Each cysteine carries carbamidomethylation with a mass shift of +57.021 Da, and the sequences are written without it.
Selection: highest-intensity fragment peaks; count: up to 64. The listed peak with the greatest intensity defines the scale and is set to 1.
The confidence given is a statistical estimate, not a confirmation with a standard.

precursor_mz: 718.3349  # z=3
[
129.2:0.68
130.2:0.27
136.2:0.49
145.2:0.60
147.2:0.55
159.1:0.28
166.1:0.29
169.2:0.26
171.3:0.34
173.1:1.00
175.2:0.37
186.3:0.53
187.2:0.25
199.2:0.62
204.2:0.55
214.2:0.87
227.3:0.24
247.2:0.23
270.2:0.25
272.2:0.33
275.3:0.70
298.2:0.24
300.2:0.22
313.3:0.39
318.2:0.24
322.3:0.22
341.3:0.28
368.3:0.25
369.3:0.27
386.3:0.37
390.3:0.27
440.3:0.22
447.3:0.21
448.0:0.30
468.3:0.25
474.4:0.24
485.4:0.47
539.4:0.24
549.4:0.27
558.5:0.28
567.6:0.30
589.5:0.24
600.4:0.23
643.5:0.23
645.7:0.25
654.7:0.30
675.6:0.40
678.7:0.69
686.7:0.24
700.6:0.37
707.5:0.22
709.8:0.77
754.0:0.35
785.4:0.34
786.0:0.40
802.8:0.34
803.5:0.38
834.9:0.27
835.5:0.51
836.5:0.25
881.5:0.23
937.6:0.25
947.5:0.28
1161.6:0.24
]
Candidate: TAVNVVGYTDSTGSHDLNM[+15.9949]R - very strong, 99%
Modified residues: oxidation on M19; Chemical formula: C88H141N27O34S; Error: -1.2 ppm; Explained intensity: 33%; Cleavages seen: 10 of 19; Precursor neutral mass: 2151.983 Da; Order not shown by the fragments: T1-A2, G7-Y8, T9-D10, S11-D16, L17-N18
Identified fragments: 136.2 (imm Y), 145.2 (a2), 173.1 (b2), 175.2 (y1), 272.2 (b3), 275.3 (y4²⁺), 322.3 (y2), 368.3 (b4-H2O), 369.3 (b4-NH3), 386.3 (b4), 468.3 (b5-NH3), 485.4 (b5), 549.4 (y4), 558.5 (y10-H2O²⁺), 567.6 (y10²⁺), 675.6 (y12²⁺), 785.4 (y14²⁺), 802.8 (b16²⁺), 834.9 (y15²⁺)

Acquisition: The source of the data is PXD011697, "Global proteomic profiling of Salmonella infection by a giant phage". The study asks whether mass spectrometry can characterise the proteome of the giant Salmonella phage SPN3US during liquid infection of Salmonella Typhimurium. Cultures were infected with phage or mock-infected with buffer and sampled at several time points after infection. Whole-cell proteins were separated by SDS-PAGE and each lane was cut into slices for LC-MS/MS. The proteins had been digested by trypsin. The mass spectrometer used for acquisition was Orbitrap Fusion Lumos. Fragments were measured at unit resolution, so match them within 0.5 m/z.